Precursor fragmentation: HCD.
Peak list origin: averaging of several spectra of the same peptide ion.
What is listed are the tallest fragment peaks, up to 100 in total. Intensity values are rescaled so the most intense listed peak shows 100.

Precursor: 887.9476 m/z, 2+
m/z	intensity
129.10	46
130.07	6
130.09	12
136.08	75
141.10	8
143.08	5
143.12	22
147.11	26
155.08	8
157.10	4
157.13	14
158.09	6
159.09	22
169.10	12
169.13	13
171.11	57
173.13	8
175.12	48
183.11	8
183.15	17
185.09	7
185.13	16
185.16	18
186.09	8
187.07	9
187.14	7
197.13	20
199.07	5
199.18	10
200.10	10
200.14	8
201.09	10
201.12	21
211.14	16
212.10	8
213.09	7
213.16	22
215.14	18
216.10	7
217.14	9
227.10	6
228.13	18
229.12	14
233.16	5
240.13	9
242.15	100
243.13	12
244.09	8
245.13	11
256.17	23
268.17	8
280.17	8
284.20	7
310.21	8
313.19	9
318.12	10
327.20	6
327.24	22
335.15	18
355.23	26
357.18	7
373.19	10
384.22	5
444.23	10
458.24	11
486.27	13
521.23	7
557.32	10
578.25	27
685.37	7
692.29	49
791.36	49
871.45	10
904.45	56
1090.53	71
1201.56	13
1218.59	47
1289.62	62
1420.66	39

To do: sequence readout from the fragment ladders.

At charge 2+, a precursor m/z of 887.9476 gives a neutral mass of 1773.881 Da.

y series, C-terminal residue first, counted from water plus a proton (19.018):
y1 175.12: +156.10 = R
y(n) 335.15: +160.03 = possibly C + G (order not shown)
y(n) 521.23: +186.08 = W
y(n) 578.25: +57.02 = G
y(n) 692.29: +114.04 = N
y(n) 791.36: +99.07 = V
y(n) 904.45: +113.09 = L/I
y(n) 1090.53: +186.08 = W
y(n) 1218.59: +128.06 = Q
y(n) 1289.62: +71.03 = A
y(n) 1420.66: +131.04 = M
Spacing between the final y ion and MH+: 354.23 = an unread stretch

The b ladder begins at 1.007 (a proton) and is read from the N-terminus:
b2 171.11: +170.10 = possibly A + V, or G + L/I (order not shown)
b3 242.15: +71.04 = A
b4 355.23: +113.08 = L/I
b5 486.27: +131.04 = M
b6 557.32: +71.05 = A
b7 685.37: +128.05 = Q
b8 871.45: +186.08 = W

The steps fix [170.10]ALMAQWLVNGW[160.03]R, where a mass stands for residues that they leave open. Each L may be isoleucine.

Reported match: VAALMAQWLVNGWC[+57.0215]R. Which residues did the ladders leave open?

170.10 = VA (calculated 170.106)
160.03 = C[+57.0215] (calculated 160.031)
Total: 1773.881 Da calculated, 1773.881 Da from the precursor.

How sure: 99%
Annotated peaks: 143.08 (AA internal), 143.12 (a2), 157.13 (AL-CO internal), 158.09 (y1-NH3), 159.09 (imm W), 171.11 (b2), 175.12 (y1), 185.13 (AL internal), 185.16 (LV-CO internal), 200.10 (AQ internal), 213.16 (LV internal), 217.14 (LM-CO internal), 242.15 (b3), 245.13 (LM internal), 256.17 (AAL internal), 318.12 (y2-NH3), 327.20 (LVN internal), 327.24 (a4), 335.15 (y2), 355.23 (b4), 384.22 (LVNG internal), 444.23 (LMAQ internal), 486.27 (b5), 521.23 (y3), 557.32 (b6), 578.25 (y4), 685.37 (b7), 692.29 (y5), 791.36 (y6), 871.45 (b8), 904.45 (y7), 1090.53 (y8), 1201.56 (y9-NH3), 1218.59 (y9), 1289.62 (y10), 1420.66 (y11)